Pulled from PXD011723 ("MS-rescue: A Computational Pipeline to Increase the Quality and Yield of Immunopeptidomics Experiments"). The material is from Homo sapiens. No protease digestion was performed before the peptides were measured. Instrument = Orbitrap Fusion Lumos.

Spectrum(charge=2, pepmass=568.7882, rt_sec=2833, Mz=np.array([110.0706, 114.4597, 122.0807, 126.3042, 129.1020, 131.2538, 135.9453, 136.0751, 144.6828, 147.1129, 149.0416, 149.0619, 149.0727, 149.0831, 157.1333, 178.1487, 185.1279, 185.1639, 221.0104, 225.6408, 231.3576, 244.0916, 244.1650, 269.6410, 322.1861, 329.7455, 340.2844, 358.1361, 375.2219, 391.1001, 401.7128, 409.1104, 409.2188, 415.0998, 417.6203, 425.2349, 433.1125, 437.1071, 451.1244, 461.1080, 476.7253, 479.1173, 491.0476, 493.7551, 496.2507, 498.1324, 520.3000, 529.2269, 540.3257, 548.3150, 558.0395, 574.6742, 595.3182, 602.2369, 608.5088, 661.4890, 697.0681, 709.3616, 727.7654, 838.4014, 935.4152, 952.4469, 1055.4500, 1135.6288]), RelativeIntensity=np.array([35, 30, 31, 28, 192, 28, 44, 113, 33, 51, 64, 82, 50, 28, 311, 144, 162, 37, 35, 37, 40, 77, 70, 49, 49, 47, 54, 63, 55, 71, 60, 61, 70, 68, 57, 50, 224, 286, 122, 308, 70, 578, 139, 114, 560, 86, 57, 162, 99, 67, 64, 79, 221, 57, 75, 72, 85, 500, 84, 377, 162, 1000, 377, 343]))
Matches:
1) ALNENVSSFR (secure, 99%)
Formula: C48H77N15O17
Calculated monoisotopic mass: 1135.5622 Da
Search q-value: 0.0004
Labelled peaks:
- y2 +FR, 322.19
- y3 +S, 409.22
- y4 +S, 496.25
- y5 +V, 595.32
- y6 +N, 709.36
- y7 +E, 838.40
- y8 +N, 952.45
- y8^2, 476.73
- b2 +AL, 185.13
- y8-NH3, 935.42
- a2, 157.13
- int(NEN), 358.14